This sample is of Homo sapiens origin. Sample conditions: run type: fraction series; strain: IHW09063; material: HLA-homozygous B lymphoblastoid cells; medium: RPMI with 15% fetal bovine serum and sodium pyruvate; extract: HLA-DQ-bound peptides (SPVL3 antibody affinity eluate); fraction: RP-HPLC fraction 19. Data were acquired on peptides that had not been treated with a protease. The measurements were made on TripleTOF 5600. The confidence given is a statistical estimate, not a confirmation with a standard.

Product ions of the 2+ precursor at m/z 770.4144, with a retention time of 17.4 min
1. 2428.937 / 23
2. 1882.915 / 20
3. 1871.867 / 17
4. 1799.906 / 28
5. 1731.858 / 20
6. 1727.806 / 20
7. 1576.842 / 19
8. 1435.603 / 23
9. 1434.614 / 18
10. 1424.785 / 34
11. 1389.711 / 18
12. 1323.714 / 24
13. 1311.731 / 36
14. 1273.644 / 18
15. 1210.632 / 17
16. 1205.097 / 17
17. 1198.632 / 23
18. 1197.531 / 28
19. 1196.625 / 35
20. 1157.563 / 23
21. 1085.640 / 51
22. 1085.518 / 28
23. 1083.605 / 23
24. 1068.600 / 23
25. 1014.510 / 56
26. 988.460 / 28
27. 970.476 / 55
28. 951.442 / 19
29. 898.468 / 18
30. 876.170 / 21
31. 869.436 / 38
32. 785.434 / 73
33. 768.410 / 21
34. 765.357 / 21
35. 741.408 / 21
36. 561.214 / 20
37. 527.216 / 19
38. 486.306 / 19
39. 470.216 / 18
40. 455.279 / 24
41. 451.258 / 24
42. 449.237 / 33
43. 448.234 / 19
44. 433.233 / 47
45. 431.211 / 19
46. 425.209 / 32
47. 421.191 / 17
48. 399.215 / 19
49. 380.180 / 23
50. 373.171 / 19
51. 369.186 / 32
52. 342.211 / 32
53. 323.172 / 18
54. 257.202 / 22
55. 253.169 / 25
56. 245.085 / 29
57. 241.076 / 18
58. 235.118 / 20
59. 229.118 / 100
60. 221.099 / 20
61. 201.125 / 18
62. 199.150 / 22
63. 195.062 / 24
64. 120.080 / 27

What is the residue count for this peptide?
It has 14 residues.

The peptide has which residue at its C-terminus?
P, that is, proline.

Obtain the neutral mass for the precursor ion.
1538.814 Da, from (m/z − 1.00728) × 2.

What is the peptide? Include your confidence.
- VEIIANDQGNRITP, 0.99

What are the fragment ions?
mz,ion
201.125,a(2)+
229.118,b(2)+
342.211,b(3)+
455.279,b(4)+
486.306,y(4)+
768.410,y(7)-NH3+
785.434,y(7)+
1014.510,y(9)+
1085.518,y(10)+
1198.632,y(11)+
1210.632,b(11)+
1311.731,y(12)+
1323.714,b(12)+
1424.785,b(13)+

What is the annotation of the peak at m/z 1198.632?
The ion y(11)+ gives the peak at m/z 1198.632; it corresponds to the last 11 residues (IANDQGNRITP), charge 1+.

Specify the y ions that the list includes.
y4, y7, y9, y10, y11 and y12.

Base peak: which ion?
mz=229.118; ion=b(2)+; description=the first 2 residues (VE), charge 1+

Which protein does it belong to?
Endoplasmic reticulum chaperone BiP (HSPA5, P11021), residues 50 to 63.